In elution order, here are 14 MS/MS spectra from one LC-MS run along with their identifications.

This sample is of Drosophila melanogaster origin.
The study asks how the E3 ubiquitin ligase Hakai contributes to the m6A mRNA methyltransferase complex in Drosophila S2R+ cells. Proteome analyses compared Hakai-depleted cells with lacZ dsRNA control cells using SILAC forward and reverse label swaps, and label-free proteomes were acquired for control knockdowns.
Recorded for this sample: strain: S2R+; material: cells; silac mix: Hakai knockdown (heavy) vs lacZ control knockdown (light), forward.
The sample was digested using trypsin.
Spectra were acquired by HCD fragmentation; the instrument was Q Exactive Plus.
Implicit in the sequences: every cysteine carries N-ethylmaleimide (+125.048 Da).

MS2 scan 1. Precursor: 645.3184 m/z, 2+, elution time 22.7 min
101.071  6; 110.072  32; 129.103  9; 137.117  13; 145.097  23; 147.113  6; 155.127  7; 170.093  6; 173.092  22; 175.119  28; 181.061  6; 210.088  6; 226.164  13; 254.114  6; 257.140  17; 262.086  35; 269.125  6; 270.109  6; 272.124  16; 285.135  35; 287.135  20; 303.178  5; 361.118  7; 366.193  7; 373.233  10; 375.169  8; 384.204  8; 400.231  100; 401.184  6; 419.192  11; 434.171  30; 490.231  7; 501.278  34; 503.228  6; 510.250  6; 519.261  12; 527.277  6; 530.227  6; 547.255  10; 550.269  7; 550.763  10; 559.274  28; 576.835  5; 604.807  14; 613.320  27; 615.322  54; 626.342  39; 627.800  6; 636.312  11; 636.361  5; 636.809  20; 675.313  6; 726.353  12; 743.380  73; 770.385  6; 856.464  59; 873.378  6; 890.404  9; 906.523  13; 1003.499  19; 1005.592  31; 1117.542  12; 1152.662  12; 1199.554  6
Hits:
1. TANM(+15.99)LQNTPQR, 99%
Matched intensity: 66% | Bond coverage: 9 of 10 | Order taken from the database: T1-A2
Annotation:
* 400.231 = y3
* 743.380 = y6
* 856.464 = y7
* 615.322 = y5
* 262.086 = int. NM(+15.99)
* 501.278 = y4
* 434.171 = b4
* 175.119 = y1
* 559.274 = y9²⁺
* 613.320 = precursor-CH4SO²⁺
* 145.097 = a2
* 173.092 = b2
* 287.135 = b3
* 636.809 = precursor-NH3²⁺
* 1003.499 = y8
* 1117.542 = y9
* 519.261 = a5
* 726.353 = y6-NH3
* 636.312 = precursor-H2O²⁺
* 550.763 = y9-NH3²⁺
* 547.255 = b5
* 890.404 = b8
* 375.169 = int. NM(+15.99)L
* 550.269 = y9-H2O²⁺
* 873.378 = b8-NH3
* 527.277 = y9-CH4SO²⁺
* 530.227 = b5-NH3
* 503.228 = int. NM(+15.99)LQ
* 270.109 = b3-NH3
* 269.125 = b3-H2O
* 101.071 = immonium Q
* 675.313 = b6
* 303.178 = y2

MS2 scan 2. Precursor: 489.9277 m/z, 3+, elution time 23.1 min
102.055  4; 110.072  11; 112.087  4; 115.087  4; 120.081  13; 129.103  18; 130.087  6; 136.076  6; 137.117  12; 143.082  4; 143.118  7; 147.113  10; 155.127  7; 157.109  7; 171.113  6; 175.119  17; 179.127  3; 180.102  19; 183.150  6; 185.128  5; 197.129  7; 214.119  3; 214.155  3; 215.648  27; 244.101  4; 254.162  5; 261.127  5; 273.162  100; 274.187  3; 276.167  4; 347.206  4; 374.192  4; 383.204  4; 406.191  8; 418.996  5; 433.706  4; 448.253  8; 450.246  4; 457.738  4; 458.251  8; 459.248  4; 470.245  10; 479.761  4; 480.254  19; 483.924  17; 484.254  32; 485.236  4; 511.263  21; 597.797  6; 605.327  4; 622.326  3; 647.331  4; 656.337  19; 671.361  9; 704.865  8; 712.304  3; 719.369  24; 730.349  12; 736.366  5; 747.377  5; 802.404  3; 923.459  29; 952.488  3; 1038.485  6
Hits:
1. RPEQPISDDRVR, 99%
Matched intensity: 51% | Bond coverage: 9 of 11 | Order taken from the database: P5-I6, S7-D8
Annotation:
* 273.162 = y4²⁺
* 484.254 = precursor-NH3³⁺
* 923.459 = b8
* 215.648 = y3²⁺
* 511.263 = b4
* 656.337 = y11²⁺
* 175.119 = y1
* 483.924 = precursor-H2O³⁺
* 730.349 = y6-NH3
* 157.109 = y1-H2O
* 1038.485 = b9
* 597.797 = b10²⁺
* 747.377 = y6
* 254.162 = b2
* 102.055 = immonium E
* 112.087 = immonium R-NH3
* 383.204 = b3
* 647.331 = b11²⁺
* 374.192 = y6²⁺
* 274.187 = y2

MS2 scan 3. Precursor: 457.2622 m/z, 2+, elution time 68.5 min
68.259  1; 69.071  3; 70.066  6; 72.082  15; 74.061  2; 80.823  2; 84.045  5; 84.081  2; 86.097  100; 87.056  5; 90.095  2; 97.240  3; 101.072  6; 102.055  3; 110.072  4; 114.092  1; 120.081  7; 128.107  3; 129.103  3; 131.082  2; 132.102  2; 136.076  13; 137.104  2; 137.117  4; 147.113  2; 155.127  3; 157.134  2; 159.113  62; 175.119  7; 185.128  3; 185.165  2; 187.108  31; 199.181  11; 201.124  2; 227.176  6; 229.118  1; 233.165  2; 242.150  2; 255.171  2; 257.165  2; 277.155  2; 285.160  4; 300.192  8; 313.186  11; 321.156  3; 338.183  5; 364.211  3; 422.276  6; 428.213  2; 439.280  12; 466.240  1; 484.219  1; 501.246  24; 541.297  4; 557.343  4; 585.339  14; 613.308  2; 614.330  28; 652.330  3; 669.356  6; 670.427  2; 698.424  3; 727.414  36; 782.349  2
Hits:
1. SVILYYR, 99%
Matched intensity: 68% | Bond coverage: 5 of 6 | Order taken from the database: S1-V2
Annotation:
* 86.097 = immonium L/I
* 159.113 = a2
* 727.414 = y5
* 187.108 = b2
* 614.330 = y4
* 501.246 = y3
* 72.082 = immonium V
* 136.076 = immonium Y
* 199.181 = int. IL-CO
* 300.192 = b3
* 175.119 = y1
* 227.176 = int. IL
* 338.183 = y2
* 364.211 = y5²⁺
* 321.156 = y2-NH3
* 277.155 = int. LY
* 484.219 = y3-NH3

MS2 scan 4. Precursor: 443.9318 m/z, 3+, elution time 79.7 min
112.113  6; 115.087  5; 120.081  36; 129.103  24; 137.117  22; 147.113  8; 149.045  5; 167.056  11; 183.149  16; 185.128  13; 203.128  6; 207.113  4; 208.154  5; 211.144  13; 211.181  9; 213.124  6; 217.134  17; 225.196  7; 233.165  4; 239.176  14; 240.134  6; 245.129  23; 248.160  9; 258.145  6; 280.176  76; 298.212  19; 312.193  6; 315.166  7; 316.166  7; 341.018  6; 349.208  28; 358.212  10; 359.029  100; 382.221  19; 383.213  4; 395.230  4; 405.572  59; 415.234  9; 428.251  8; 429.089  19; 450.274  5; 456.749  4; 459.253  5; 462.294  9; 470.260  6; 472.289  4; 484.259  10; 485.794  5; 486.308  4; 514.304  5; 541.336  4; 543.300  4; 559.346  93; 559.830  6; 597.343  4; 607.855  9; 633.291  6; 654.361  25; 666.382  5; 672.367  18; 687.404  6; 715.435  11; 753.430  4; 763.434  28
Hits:
1. EKPFLGVPITTK, 99%
Matched intensity: 43% | Bond coverage: 8 of 11 | Order taken from the database: E1-K2, P3-L5
Annotation:
* 559.346 = y5
* 280.176 = y5²⁺
* 120.081 = immonium F
* 349.208 = y3
* 654.361 = b6-H2O
* 129.103 = y1-H2O
* 672.367 = b6
* 715.435 = y7
* 484.259 = b4-H2O
* 358.212 = int. PFL
* 462.294 = y4
* 248.160 = y2
* 415.234 = int. PFLG
* 147.113 = y1
* 312.193 = int. PIT
* 240.134 = b2-H2O
* 258.145 = b2
* 514.304 = int. PFLGV
* 753.430 = b7-H2O
* 541.336 = y5-H2O
* 486.308 = int. KPFL
* 597.343 = b5-H2O

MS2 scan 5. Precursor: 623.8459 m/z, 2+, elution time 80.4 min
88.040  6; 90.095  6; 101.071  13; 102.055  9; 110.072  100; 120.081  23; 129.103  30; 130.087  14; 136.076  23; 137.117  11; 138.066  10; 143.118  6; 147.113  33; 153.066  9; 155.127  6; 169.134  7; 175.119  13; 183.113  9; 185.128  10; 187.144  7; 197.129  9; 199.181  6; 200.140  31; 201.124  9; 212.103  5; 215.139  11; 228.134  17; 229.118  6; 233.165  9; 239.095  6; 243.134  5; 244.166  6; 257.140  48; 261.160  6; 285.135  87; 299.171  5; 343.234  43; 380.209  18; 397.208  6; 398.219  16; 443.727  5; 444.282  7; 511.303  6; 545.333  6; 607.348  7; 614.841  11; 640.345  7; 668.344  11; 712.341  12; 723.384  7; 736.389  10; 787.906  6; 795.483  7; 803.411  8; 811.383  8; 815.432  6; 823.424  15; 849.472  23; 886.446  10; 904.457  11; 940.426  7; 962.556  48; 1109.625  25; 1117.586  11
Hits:
1. HFIIEYTPVK, 99%
Matched intensity: 69% | Bond coverage: 8 of 9 | Order taken from the database: P8-V9
Annotation:
* 110.072 = immonium H
* 285.135 = b2
* 257.140 = a2
* 962.556 = y8
* 343.234 = y3
* 147.113 = y1
* 129.103 = y1-H2O
* 1109.625 = y9
* 120.081 = immonium F
* 136.076 = immonium Y
* 849.472 = y7
* 380.209 = b3-H2O
* 398.219 = b3
* 130.087 = y1-NH3
* 215.139 = int. IE-CO
* 904.457 = b7
* 614.841 = precursor-H2O²⁺
* 886.446 = b7-H2O
* 736.389 = y6
* 197.129 = int. PV
* 102.055 = immonium E
* 233.165 = int. FI-CO
* 803.411 = b6
* 640.345 = b5
* 444.282 = y4
* 607.348 = y5
* 169.134 = int. PV-CO
* 511.303 = b4
* 261.160 = int. FI
* 443.727 = b7-H2O²⁺
* 243.134 = int. IE

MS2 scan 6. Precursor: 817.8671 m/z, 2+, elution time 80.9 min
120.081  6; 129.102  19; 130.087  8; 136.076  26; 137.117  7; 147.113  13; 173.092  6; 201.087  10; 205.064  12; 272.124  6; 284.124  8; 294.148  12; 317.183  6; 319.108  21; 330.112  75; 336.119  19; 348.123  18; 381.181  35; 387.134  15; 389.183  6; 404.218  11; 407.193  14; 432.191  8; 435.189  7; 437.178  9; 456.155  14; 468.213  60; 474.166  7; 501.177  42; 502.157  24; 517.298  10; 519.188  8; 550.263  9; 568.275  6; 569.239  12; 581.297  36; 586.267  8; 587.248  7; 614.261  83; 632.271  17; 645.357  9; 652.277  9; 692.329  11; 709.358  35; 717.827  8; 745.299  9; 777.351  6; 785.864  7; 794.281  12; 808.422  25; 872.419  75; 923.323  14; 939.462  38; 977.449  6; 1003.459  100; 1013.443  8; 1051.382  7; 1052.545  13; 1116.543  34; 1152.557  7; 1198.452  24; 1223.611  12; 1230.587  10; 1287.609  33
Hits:
1. EAM(+15.99)GNIMYQLSSM(+15.99)K, 99%
Matched intensity: 83% | Bond coverage: 12 of 13 | Order taken from the database: E1-A2
Annotation:
* 1003.459 = y8
* 614.261 = b6-H2O
* 330.112 = b3-H2O
* 872.419 = y7
* 468.213 = y4
* 501.177 = b5-H2O
* 939.462 = y8-CH4SO
* 581.297 = y5
* 381.181 = y3
* 709.358 = y6
* 1116.543 = y9
* 1287.609 = y11
* 136.076 = immonium Y
* 808.422 = y7-CH4SO
* 502.157 = b5-NH3
* 319.108 = int. M(+15.99)GN
* 129.102 = y1-H2O
* 348.123 = b3
* 632.271 = b6
* 387.134 = b4-H2O
* 1052.545 = y9-CH4SO
* 147.113 = y1
* 1223.611 = y11-CH4SO
* 294.148 = y2
* 205.064 = int. M(+15.99)G
* 692.329 = y6-NH3
* 404.218 = y4-CH4SO
* 201.087 = b2
* 1230.587 = y10
* 517.298 = y5-CH4SO
* 645.357 = y6-CH4SO
* 550.263 = y9-NH3²⁺
* 745.299 = b7-H2O
* 519.188 = b5
* 717.827 = y12²⁺
* 432.191 = int. M(+15.99)GNI
* 284.124 = b3-CH4SO
* 130.087 = y1-NH3
* 435.189 = int. LSSM(+15.99)
* 785.864 = precursor-CH4SO²⁺
* 317.183 = y3-CH4SO
* 568.275 = b6-CH4SO
* 173.092 = a2

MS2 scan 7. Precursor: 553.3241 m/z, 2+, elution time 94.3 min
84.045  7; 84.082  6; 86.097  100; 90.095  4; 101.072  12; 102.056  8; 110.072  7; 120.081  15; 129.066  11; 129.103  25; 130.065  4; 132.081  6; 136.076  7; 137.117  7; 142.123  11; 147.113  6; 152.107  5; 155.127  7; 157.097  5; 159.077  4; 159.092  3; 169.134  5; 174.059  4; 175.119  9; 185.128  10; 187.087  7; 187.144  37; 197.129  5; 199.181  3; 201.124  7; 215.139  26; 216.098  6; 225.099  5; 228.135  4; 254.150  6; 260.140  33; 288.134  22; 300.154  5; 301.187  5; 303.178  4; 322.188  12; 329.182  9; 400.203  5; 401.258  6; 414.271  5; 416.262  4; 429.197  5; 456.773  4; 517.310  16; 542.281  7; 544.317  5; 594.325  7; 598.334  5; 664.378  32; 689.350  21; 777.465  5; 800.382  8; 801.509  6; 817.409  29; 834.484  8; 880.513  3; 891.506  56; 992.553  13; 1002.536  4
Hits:
1. LTGGLFTLQR, 99%
Matched intensity: 52% | Bond coverage: 9 of 9 | Order taken from the database: none
Annotation:
* 86.097 = immonium L/I
* 891.506 = y8
* 187.144 = a2
* 664.378 = y5
* 215.139 = b2
* 517.310 = y4
* 120.081 = immonium F
* 992.553 = y9
* 101.072 = immonium Q
* 329.182 = b4
* 175.119 = y1
* 834.484 = y7
* 84.045 = immonium Q-NH3
* 254.150 = b3-H2O
* 216.098 = int. TGG
* 777.465 = y6
* 301.187 = a4
* 544.317 = precursor-H2O²⁺
* 197.129 = b2-H2O
* 416.262 = y3
* 303.178 = y2
* 228.135 = int. GGL
* 159.077 = int. TG

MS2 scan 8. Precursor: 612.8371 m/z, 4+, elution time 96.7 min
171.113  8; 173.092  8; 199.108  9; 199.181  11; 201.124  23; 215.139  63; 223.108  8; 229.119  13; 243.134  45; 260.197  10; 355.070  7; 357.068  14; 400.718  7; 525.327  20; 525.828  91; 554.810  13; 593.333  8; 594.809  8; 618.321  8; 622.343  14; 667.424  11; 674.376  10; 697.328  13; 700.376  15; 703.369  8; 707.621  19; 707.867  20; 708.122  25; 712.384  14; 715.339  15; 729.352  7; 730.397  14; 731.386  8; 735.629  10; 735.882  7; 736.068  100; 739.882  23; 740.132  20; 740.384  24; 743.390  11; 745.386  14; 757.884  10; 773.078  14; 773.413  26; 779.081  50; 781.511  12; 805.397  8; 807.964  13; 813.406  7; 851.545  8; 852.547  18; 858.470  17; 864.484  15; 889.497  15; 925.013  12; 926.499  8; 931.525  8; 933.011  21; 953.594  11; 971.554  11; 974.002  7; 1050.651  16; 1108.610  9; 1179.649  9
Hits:
1. LEANGVHAVQHLAHLINNQELK, 99%
Matched intensity: 38% | Bond coverage: 12 of 21 | Order taken from the database: G5-V6, A8-L12, N17-E20, L21-K22
Annotation:
* 736.068 = y20³⁺
* 215.139 = a2
* 779.081 = y21³⁺
* 243.134 = b2
* 933.011 = y16²⁺
* 858.470 = y7
* 864.484 = y15²⁺
* 745.386 = y6
* 622.343 = y16³⁺
* 712.384 = y19³⁺
* 554.810 = y9²⁺
* 971.554 = y8
* 260.197 = y2
* 674.376 = y18³⁺
* 1179.649 = y10
* 1108.610 = y9

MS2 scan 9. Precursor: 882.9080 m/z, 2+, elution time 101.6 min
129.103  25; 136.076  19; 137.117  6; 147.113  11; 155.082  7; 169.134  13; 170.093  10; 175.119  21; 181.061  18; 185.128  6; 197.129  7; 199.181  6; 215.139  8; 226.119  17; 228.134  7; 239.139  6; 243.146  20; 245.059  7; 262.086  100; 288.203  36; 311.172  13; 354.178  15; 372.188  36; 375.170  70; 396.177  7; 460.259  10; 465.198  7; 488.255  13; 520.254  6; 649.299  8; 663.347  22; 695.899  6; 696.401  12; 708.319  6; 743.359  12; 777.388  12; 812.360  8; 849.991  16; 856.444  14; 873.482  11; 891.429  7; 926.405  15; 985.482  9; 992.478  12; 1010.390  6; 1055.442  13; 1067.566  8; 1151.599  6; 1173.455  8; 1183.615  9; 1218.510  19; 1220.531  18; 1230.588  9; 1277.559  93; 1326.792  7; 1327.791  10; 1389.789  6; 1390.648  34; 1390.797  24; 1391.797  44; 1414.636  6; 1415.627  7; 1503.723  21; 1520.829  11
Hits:
1. NM(+15.99)LIGCTNNPYDLR, 99%
Matched intensity: 49% | Bond coverage: 10 of 13 | Order taken from the database: N1-M2, P10-D12
Annotation:
* 262.086 = b2
* 1277.559 = y10
* 375.170 = b3
* 288.203 = y2
* 1390.648 = y11
* 663.347 = y5
* 175.119 = y1
* 1503.723 = y12
* 136.076 = immonium Y
* 1220.531 = y9
* 488.255 = b4
* 311.172 = b3-CH4SO
* 992.478 = y8
* 777.388 = y6
* 743.359 = y12-H2O²⁺
* 460.259 = a4
* 245.059 = b2-NH3
* 891.429 = y7

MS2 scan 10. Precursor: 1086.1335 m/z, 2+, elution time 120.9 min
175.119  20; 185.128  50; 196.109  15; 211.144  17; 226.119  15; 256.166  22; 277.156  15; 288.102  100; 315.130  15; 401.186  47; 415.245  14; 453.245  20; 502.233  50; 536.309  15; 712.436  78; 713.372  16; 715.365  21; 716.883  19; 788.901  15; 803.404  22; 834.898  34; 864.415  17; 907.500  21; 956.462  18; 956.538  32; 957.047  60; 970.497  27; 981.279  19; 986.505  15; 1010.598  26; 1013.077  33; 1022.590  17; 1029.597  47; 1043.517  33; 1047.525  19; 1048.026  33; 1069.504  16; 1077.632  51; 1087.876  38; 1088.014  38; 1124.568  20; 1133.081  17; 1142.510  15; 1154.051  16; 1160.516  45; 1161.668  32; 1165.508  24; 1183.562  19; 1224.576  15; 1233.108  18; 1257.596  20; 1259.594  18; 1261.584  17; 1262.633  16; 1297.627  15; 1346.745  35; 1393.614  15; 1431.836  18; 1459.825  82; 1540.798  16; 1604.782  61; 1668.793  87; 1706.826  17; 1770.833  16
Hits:
1. LPPEVINRIEGQLPQQVIK, 90%
Matched intensity: 31% | Bond coverage: 8 of 18 | Order taken from the database: P3-V5, I6-E10, G11-Q12, P14-V17
Annotation:
* 1459.825 = b13
* 712.436 = y6
* 957.047 = b17²⁺+i
* 1077.632 = precursor-NH3²⁺
* 1029.597 = y18²⁺
* 1346.745 = b12
* 1013.077 = b18²⁺
* 956.538 = b17²⁺
* 1161.668 = b10
* 1010.598 = y9
* 453.245 = int. PQQV
* 1431.836 = a13
* 211.144 = b2
* 536.309 = b5
* 315.130 = int. EGQ

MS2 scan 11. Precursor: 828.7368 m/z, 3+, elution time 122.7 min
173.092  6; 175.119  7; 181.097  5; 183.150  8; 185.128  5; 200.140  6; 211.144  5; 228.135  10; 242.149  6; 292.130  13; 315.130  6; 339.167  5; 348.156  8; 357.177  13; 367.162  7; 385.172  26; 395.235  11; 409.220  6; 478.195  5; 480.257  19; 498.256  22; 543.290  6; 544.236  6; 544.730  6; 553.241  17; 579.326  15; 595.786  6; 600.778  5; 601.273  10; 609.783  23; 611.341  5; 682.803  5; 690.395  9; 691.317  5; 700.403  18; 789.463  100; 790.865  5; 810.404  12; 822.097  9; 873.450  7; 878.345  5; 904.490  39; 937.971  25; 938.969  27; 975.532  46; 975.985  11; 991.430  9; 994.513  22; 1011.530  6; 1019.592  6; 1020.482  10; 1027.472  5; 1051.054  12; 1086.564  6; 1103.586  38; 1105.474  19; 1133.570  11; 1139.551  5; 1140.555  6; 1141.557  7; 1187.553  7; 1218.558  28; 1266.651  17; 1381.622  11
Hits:
1. TASYM(+15.99)HGNLNLYQADPLVAFSR, 99%
Matched intensity: 62% | Bond coverage: 13 of 21 | Order taken from the database: T1-A2, S3-N8, P16-L17, F20-S21
Annotation:
* 789.463 = y7
* 975.532 = y9
* 904.490 = y8
* 1103.586 = y10
* 1218.558 = b11
* 609.783 = b11²⁺
* 1105.474 = b10
* 480.257 = y4
* 1266.651 = y11
* 553.241 = b10²⁺
* 579.326 = y5
* 292.130 = int. YQ
* 395.235 = y7²⁺
* 1381.622 = b12
* 228.135 = int. NL
* 601.273 = b11-NH3²⁺
* 991.430 = b9
* 183.150 = int. PL-CO
* 175.119 = y1
* 544.730 = b10-NH3²⁺
* 1086.564 = y10-NH3
* 409.220 = y3
* 315.130 = int. QAD
* 200.140 = int. NL-CO
* 543.290 = y10-H2O²⁺
* 544.236 = b10-H2O²⁺
* 173.092 = b2
* 211.144 = int. PL
* 478.195 = int. YQAD
* 790.865 = b14²⁺
* 878.345 = b8
* 600.778 = b11-H2O²⁺
* 682.803 = b12-NH3²⁺
* 691.317 = b12²⁺

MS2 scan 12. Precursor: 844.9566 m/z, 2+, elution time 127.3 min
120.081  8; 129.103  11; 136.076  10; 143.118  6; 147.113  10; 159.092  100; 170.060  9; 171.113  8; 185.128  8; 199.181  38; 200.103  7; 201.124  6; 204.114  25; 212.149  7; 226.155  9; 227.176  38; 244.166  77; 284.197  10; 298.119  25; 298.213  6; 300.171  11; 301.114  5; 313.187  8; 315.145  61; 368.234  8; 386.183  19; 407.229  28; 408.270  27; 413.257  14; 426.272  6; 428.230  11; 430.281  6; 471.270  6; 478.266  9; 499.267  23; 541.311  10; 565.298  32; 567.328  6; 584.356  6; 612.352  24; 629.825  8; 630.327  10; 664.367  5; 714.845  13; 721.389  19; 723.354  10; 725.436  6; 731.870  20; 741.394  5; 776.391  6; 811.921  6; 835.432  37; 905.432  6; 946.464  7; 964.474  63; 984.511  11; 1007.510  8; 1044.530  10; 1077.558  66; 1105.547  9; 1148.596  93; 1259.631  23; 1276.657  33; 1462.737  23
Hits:
1. ILWQALENGVSAYPK, 99%
Matched intensity: 80% | Bond coverage: 13 of 14 | Order taken from the database: none
Annotation:
* 159.092 = immonium W
* 1148.596 = y11
* 244.166 = y2
* 1077.558 = y10
* 964.474 = y9
* 315.145 = int. WQ
* 227.176 = b2
* 199.181 = a2
* 835.432 = y8
* 1276.657 = y12
* 565.298 = y5
* 407.229 = y3
* 612.352 = b5
* 1462.737 = y13
* 499.267 = int. LWQA
* 1259.631 = y12-NH3
* 731.870 = y13²⁺
* 721.389 = y7
* 386.183 = int. WQA
* 413.257 = b3
* 300.171 = int. LW
* 428.230 = int. LWQ
* 129.103 = y1-H2O
* 723.354 = y13-NH3²⁺
* 136.076 = immonium Y
* 541.311 = b4
* 147.113 = y1
* 630.327 = y12-H2O²⁺+i
* 478.266 = y4
* 226.155 = y2-H2O
* 629.825 = y12-H2O²⁺
* 185.128 = int. AL
* 313.187 = int. QAL
* 200.103 = int. QA
* 946.464 = y9-H2O
* 725.436 = b6
* 584.356 = a5
* 301.114 = int. ENG
* 664.367 = y6

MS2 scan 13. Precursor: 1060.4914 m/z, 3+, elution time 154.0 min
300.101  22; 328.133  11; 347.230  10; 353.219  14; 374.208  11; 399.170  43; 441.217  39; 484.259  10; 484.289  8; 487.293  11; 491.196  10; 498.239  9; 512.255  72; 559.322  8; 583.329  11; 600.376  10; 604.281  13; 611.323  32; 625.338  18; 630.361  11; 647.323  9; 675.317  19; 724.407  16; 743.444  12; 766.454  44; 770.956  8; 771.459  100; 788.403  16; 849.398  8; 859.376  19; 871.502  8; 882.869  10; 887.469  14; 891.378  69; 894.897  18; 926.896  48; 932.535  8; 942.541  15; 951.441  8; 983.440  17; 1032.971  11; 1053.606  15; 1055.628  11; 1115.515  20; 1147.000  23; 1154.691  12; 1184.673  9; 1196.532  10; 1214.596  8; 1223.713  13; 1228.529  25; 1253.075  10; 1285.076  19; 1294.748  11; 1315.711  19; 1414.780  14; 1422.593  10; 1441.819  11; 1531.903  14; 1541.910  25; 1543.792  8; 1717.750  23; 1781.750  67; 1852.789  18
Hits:
1. LVCAVLYCVLAPFDNEQSDM(+15.99)M(+15.99)AHLSK, 99%
Matched intensity: 61% | Bond coverage: 13 of 25 | Order taken from the database: L1-C3, P12-D14, N15-D19, M20-A22, L24-K26
Annotation:
* 512.255 = b4
* 891.378 = y15²⁺
* 1781.750 = y15
* 926.896 = y16²⁺
* 399.170 = int. VCA
* 441.217 = b3
* 611.323 = b5
* 1228.529 = y20²⁺
* 1717.750 = y15-CH4SO
* 1147.000 = y19²⁺
* 300.101 = int. CA
* 1115.515 = y10-CH4SO
* 1285.076 = y21²⁺
* 859.376 = y15-CH4SO²⁺
* 1852.789 = y16
* 894.897 = y16-CH4SO²⁺
* 983.440 = y17²⁺
* 724.407 = b6
* 887.469 = b7
* 604.281 = int. VLYC
* 328.133 = int. VC
* 583.329 = a5
* 1032.971 = y18²⁺
* 484.259 = a4
* 1196.532 = y20-CH4SO²⁺
* 1422.593 = y12
* 347.230 = y3
* 882.869 = y15-NH3²⁺
* 491.196 = int. YCV
* 1253.075 = y21-CH4SO²⁺
* 498.239 = int. VCAV
* 849.398 = y7
* 951.441 = y17-CH4SO²⁺
* 484.289 = y4
* 1214.596 = b9

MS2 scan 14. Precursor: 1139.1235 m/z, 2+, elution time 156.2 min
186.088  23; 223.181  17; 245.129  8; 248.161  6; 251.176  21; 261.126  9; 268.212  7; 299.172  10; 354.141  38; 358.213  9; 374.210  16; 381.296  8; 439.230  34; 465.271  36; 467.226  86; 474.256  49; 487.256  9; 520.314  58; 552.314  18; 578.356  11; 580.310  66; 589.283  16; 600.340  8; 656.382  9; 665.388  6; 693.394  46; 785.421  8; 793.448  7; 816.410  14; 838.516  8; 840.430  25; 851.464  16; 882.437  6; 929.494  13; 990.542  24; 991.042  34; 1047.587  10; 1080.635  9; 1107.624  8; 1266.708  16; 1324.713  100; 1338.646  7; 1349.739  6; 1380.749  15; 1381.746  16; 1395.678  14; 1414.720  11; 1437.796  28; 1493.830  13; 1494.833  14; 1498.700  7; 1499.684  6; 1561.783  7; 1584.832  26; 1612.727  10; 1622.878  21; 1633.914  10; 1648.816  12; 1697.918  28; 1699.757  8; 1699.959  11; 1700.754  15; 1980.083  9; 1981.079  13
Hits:
1. (-17.03)-QGAGGLILM(+15.99)LPANILNLDPETK, 90%
Matched intensity: 54% | Bond coverage: 11 of 21 | Order taken from the database: Q1-G5, P11-I14, N16-L17, P19-E20, T21-K22
Annotation:
* 1324.713 = y12
* 467.226 = b6
* 580.310 = b7
* 474.256 = y4
* 693.394 = b8
* 354.141 = b5
* 439.230 = a6
* 1697.918 = y15
* 1437.796 = y13
* 1584.832 = y14
* 840.430 = b9
* 186.088 = int. AN
* 552.314 = a7
* 374.210 = int. ILM(+15.99)
* 589.283 = y5
* 816.410 = y7
* 929.494 = y8
* 299.172 = int. ANI
* 1633.914 = y15-CH4SO
* 261.126 = int. LM(+15.99)
* 248.161 = y2